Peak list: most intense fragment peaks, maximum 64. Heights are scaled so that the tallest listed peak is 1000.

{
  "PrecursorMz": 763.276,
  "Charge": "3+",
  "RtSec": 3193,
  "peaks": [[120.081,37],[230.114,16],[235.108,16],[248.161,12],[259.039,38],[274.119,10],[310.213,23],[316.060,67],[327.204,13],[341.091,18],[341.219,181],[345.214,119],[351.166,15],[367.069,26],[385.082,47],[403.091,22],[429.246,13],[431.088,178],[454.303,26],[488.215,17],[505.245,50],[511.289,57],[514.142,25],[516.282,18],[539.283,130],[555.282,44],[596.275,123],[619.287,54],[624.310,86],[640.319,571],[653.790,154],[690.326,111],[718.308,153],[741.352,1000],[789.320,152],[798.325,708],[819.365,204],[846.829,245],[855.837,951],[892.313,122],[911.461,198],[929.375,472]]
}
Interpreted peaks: 248.16 is y2, 345.21 is y3, 505.25 is y4, 619.29 is y5, 690.33 is y6, 819.37 is y7, 596.28 is y10 2+, 653.79 is y11 2+, 718.31 is y12 2+, 798.33 is y13 2+, 855.84 is y14 2+, 929.38 is y15 2+, 259.04 is b2, 316.06 is b3, 431.09 is b4, 327.20 is y3-H2O, 488.22 is y4-NH3, 789.32 is y13-H2O 2+, 846.83 is y14-H2O 2+, 403.09 is a4, 120.08 is immonium F
Peptide call: C[Pyro-carbamidomethyl]DGDFDC[Carbamidomethyl]EDRTDEANC[Carbamidomethyl]PTK
Chance of being right: 75%
Neutral mass: 2286.806 Da

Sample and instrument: Derived from Homo sapiens. Sample details: clinical group: ovarian cancer metastasis; extract: ECM enrichment, urea solubilization, trypsin digest. The peptides come from proteins digested with trypsin. Analysis was carried out on Q Exactive.